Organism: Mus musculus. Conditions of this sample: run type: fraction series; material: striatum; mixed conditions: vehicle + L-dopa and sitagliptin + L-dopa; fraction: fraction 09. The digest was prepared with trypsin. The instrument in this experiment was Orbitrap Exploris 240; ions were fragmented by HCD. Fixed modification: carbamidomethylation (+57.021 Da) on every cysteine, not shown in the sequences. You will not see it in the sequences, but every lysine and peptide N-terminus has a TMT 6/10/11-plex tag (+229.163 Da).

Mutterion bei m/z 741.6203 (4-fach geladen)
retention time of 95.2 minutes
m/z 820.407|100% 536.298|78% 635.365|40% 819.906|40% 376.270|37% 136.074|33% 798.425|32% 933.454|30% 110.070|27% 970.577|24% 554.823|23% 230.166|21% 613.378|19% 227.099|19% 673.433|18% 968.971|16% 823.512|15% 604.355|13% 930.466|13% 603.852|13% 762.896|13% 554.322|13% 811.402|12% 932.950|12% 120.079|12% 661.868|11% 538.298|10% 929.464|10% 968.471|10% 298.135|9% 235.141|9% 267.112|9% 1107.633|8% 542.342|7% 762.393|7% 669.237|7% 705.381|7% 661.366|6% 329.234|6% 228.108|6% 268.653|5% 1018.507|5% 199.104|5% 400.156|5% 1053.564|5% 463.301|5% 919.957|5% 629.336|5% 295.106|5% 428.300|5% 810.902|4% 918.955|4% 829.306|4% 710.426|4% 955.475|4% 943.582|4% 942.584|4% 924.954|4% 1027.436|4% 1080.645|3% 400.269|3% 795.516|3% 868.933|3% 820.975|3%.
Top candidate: VVNAPIFHVN(deam)SDDPEAVMYVCK
ID confidence: near certain
Could also be: none
Modified residues: deamidation on N10 | Theoretical neutral mass: 2962.4974 Da | Precursor error: -15.3 ppm | Matched intensity: 66% | Backbone bonds with an ion: 19 of 21 | Taxon: Mus musculus | Order taken from the database: S11-D12, P14-E15
Peaks accounted for: 110.070 [immonium H], 120.079 [immonium F], 136.074 [immonium Y], 199.104 [int(PE-CO)], 227.099 [int(PE)], 230.166 [whole tag], 267.112 [int(MY-CO)], 268.653 [y2²⁺], 295.106 [int(MY)], 298.135 [int(PEA)], 329.234 [b1], 376.270 [y1], 428.300 [b2], 536.298 [y2], 542.342 [b3], 554.322 [b8²⁺], 603.852 [b9²⁺], 604.355 [b9²⁺+i], 613.378 [b4], 635.365 [y3], 661.366 [b10²⁺], 710.426 [b5], 762.393 [b12²⁺], 762.896 [b12²⁺+i], 795.516 [a6], 798.425 [y4], 810.902 [b13-H2O²⁺], 819.906 [b13²⁺], 823.512 [b6], 929.464 [y5], 932.950 [b15²⁺], 942.584 [a7], 943.582 [a7+i], 968.471 [b16²⁺], 968.971 [b16²⁺+i], 970.577 [b7], 1107.633 [b8]